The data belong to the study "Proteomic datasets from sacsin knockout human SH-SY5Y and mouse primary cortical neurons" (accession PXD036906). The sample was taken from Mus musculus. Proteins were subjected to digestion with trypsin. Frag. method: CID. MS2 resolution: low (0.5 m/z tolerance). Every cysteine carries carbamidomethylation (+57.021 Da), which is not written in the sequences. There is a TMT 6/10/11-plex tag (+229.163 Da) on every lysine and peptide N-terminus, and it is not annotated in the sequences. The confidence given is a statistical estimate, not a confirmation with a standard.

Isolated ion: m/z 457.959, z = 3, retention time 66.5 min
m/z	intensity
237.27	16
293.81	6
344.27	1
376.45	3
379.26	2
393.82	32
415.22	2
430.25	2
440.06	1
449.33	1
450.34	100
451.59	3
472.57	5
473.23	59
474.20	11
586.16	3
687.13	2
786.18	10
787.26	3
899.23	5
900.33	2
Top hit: DALSAVLPK
Conf.: confident
Mods: only the fixed ones
Calculated monoisotopic mass: 1370.8539 Da
Cleavages seen: 3 of 8
Observed mass: 1370.855 Da
What each peak is: 237.27 [y2++], 293.81 [y3++], 393.82 [b6++], 450.34 [b7++], 473.23 [y2], 474.20 [y2 isotope], 586.16 [y3], 687.13 [b5], 786.18 [b6], 787.26 [b6 isotope], 899.23 [b7], 900.33 [b7 isotope]